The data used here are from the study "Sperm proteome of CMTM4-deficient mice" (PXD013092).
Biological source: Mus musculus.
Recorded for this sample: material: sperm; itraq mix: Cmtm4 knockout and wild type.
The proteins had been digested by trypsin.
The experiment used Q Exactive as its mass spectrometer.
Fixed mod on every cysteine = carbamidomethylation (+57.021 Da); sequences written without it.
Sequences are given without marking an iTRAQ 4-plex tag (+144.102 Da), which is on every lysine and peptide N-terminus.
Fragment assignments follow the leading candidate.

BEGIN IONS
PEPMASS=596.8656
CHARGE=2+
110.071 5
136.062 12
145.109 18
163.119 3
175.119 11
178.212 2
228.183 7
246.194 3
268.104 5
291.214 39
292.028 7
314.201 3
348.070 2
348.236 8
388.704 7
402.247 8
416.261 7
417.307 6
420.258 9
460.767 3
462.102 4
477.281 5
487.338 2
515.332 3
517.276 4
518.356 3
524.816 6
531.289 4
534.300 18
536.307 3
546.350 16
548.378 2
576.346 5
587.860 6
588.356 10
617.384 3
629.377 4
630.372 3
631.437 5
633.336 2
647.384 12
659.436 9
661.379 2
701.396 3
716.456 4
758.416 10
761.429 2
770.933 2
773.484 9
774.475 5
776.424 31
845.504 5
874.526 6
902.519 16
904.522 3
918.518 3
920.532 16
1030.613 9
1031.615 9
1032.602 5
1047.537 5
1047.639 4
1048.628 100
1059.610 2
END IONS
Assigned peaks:
291.214	y1 +K
420.258	y2 +E
477.281	y3 +G
576.346	y4 +V
647.384	y5 +A
776.424	y6 +E
417.307	b1 +K
546.350	b2 +E
617.384	b3 +A
716.456	b4 +V
773.484	b5 +G
902.519	b6 +E
402.247	y2-H2O
629.377	y5-H2O
758.416	y6-H2O
518.356	a2
874.526	a6
587.860	prec-H2O^2+
588.356	prec-NH3^2+
145.109	cleaved tag
Best hit: KEAVGEK (near certain, 99%)
Calculated mass: 1191.7189 Da | Mass error: -1.9 ppm | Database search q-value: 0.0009 | From protein: Mitochondrial inner membrane m-AAA protease component AFG3L2 (Afg3l2, Q8JZQ2) | Protein positions: 90-96 | Species: Mus musculus | Specificity: one end was not made by the enzyme | Order taken from the database: none